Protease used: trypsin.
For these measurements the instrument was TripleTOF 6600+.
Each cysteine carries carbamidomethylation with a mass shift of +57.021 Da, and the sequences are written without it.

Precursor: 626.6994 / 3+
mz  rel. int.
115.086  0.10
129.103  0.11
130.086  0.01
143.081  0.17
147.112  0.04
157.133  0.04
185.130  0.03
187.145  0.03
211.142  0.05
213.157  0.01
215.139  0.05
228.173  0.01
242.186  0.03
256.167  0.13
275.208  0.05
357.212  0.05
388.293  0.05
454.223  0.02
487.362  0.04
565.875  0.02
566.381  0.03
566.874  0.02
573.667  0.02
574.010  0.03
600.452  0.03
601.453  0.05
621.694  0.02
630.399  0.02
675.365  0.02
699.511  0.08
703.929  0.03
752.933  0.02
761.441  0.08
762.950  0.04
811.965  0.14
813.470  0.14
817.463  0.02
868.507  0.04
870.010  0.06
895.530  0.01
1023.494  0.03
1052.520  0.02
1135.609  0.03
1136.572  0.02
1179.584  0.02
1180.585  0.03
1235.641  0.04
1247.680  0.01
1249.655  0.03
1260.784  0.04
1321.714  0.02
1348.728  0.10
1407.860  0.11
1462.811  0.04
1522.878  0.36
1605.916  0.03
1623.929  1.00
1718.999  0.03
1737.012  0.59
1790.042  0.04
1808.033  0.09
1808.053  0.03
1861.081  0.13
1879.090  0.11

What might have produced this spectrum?
AALTDFERFQVLVLKK
Reliability: 99%
Competing matches: n/a

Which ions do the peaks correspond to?
| m/z | ion |
|---|---|
| 115.09 | a2 |
| 129.10 | y1-H2O |
| 130.09 | y1-NH3 |
| 143.08 | b2 |
| 147.11 | y1 |
| 228.17 | a3 |
| 256.17 | b3 |
| 275.21 | y2 |
| 357.21 | b4 |
| 388.29 | y3 |
| 454.22 | b5-H2O |
| 487.36 | y4 |
| 565.88 | y9++ |
| 600.45 | y5 |
| 630.40 | y10++ |
| 699.51 | y6 |
| 703.93 | y11++ |
| 752.93 | y12-NH3++ |
| 761.44 | y12++ |
| 811.97 | y13++ |
| 868.51 | y14++ |
| 895.53 | y15-NH3++ |
| 1179.58 | b10 |
| 1605.92 | y13-NH3 |
| 1719.00 | y14-NH3 |
| 1790.04 | y15-NH3 |

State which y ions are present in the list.
y1, y2, y3, y4, y5, y6, y9, y10, y11, y12, y13 and y14.

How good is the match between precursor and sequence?
The m/z calculates to 626.6998, so the error is -0.6 ppm.

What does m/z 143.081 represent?
The signal at m/z 143.081 is annotated b2: the first 2 residues (AA), charge 1+.